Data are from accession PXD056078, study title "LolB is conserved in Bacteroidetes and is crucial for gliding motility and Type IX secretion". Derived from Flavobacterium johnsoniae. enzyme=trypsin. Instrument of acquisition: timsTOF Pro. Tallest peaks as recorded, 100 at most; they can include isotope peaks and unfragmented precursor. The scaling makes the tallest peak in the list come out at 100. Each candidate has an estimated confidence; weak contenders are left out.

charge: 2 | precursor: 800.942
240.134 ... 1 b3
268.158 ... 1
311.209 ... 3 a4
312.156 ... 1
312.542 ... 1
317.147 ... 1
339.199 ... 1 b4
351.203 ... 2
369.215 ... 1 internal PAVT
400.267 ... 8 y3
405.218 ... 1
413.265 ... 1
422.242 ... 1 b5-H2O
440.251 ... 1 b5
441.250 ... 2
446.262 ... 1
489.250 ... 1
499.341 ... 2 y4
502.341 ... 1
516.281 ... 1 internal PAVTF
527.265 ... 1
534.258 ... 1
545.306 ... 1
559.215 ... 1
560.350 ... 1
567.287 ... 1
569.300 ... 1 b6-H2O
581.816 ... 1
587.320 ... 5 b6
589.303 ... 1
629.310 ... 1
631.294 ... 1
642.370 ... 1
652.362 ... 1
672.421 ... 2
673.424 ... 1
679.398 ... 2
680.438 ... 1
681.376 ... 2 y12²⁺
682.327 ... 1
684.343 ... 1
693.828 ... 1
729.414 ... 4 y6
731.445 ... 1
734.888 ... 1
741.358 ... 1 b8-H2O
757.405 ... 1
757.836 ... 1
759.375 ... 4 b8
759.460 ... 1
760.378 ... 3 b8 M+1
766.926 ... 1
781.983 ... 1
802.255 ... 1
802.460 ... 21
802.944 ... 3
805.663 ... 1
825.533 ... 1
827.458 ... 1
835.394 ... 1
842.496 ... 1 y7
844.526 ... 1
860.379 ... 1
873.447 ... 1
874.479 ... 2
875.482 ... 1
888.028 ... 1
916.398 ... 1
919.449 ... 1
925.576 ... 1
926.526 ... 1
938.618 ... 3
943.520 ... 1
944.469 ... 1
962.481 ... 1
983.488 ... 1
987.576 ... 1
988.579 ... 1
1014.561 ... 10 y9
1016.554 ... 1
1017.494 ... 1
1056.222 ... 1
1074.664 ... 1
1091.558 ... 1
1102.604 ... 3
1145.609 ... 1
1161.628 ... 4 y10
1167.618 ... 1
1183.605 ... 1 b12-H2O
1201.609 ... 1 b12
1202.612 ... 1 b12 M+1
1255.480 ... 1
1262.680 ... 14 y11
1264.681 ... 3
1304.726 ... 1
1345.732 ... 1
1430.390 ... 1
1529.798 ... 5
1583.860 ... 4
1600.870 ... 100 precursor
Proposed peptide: APAVTFGDITEVPKR
Posterior probability: 99%
Other possibilities: none close
Modifications: none
Theoretical neutral mass: 1599.8621 Da
Intensity explained: 62%
Bond coverage: 8 of 14
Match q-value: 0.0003
Cleavage: one end was not made by the enzyme
Order not fixed by the main ion series: A1-A3, G7-D8, T10-E11, P13-R15